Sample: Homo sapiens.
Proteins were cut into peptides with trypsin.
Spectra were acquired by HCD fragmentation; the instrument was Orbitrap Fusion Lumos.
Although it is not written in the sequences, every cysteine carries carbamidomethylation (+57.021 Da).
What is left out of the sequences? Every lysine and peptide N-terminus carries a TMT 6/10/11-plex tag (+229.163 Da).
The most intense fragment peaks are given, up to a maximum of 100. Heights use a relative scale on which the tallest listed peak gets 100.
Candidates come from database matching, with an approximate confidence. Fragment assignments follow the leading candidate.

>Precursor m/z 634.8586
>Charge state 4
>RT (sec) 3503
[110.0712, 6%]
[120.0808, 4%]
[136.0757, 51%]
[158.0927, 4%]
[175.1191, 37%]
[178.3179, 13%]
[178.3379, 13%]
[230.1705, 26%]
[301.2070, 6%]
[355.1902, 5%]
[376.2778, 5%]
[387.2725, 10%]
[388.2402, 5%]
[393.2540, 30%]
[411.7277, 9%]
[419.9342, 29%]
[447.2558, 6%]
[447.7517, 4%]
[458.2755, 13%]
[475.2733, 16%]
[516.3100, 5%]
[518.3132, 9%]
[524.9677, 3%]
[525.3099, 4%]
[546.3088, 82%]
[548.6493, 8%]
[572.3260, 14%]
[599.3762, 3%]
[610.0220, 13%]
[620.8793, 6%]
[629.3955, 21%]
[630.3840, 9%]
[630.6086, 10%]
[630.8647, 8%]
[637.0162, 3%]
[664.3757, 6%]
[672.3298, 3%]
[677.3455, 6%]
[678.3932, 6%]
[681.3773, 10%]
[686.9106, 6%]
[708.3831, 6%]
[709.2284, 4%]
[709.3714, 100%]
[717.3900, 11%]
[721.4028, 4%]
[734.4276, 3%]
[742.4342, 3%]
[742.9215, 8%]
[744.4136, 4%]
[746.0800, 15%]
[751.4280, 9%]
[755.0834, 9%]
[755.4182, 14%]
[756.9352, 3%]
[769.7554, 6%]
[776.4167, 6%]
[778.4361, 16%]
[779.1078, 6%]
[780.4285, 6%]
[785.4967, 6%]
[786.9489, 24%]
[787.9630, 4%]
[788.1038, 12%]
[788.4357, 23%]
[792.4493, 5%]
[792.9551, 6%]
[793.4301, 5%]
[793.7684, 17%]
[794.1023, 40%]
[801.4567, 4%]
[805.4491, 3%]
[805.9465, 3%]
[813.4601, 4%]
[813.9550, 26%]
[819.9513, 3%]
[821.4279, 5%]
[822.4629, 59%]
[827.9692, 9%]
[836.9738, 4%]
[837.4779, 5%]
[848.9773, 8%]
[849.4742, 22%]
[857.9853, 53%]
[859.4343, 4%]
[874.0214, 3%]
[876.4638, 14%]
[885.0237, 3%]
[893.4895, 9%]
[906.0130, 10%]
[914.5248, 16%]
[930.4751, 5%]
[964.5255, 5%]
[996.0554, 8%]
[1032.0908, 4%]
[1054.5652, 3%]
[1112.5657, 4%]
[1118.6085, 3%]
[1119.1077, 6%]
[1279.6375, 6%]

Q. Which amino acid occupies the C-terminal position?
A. Arginine [R].

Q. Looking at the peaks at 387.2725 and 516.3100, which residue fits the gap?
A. With a residue mass of 129.0426, glutamate (E) matches the gap of 129.0375.

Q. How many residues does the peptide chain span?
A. It contains 19 residues.

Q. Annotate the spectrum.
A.
175.1191	y1
387.2725	y3
516.3100	y4
629.3955	y5
785.4967	y6
393.2540	y6 2+
419.9342	y8 3+
686.9106	y9 2+
458.2755	y9 3+
751.4280	y10 2+
786.9489	y11 2+
524.9677	y11 3+
548.6493	y12 3+
857.9853	y13 2+
572.3260	y13 3+
914.5248	y14 2+
610.0220	y14 3+
996.0554	y15 2+
664.3757	y15 3+
1118.6085	y18 2+
746.0800	y18 3+
301.2070	b1
388.2402	b2
475.2733	b3
546.3088	b4
709.3714	b5
822.4629	b6
893.4895	b7
964.5255	b8
1279.6375	b11
876.4638	b13 2+
717.3900	b16 3+
755.0834	b17 3+
788.1038	b18 3+
158.0927	y1-NH3
620.8793	y8-NH3 2+
678.3932	y9-NH3 2+
742.4342	y10-H2O 2+
742.9215	y10-NH3 2+
778.4361	y11-NH3 2+
813.4601	y12-H2O 2+
813.9550	y12-NH3 2+
848.9773	y13-H2O 2+
849.4742	y13-NH3 2+
906.0130	y14-NH3 2+
518.3132	a4
681.3773	a5
630.6086	p-NH3 4+
136.0757	immonium Y
230.1705	whole tag
630.8647	p-NH3 4+ 13C
755.4182	b17 3+ 13C
788.4357	b18 3+ 13C
1119.1077	y18 2+ 13C

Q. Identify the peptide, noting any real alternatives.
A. ASSAYLAAAEDKDRLELVR
Assignment confidence: secure
Not ruled out: none close

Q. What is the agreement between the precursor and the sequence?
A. m/z (calc) = 634.8588; error = -0.4 ppm.